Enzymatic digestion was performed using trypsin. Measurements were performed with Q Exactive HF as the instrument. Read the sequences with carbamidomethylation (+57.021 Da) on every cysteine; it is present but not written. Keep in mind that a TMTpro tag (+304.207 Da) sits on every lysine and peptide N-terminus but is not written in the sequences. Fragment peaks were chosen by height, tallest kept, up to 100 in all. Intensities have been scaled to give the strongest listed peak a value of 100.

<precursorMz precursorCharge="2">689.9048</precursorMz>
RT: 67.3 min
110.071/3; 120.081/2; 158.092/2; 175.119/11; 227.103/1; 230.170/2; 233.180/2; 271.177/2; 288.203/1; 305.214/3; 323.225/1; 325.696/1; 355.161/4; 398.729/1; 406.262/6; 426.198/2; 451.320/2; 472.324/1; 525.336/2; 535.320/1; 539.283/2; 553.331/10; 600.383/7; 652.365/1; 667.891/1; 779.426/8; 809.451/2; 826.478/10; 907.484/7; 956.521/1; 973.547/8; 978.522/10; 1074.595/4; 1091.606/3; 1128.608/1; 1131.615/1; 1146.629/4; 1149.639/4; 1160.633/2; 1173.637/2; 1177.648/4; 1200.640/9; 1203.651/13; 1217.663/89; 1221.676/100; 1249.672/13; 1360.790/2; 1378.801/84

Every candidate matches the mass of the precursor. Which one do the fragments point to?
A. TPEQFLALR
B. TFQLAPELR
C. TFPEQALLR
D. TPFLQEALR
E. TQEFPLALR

TFPEQALLR, choice C. Counting the matched b and y ions gives 7 for A, 7 for B, 12 for C, 5 for D and 7 for E.

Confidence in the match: very high
Explained peaks: 120.08 is imm. F, 158.09 is y1-NH3, 175.12 is y1, 271.18 is y2-NH3, 288.20 is y2, 305.21 is whole tag, 355.16 is int PEQ, 406.26 is b1, 426.20 is int PEQA, 472.32 is y4, 525.34 is a2, 535.32 is b2-H2O, 539.28 is int PEQAL, 553.33 is b2, 600.38 is y5, 652.37 is int PEQALL, 779.43 is b4, 809.45 is y7-NH3, 826.48 is y7, 907.48 is b5, 956.52 is y8-NH3, 973.55 is y8, 978.52 is b6, 1091.61 is b7, 1378.80 is p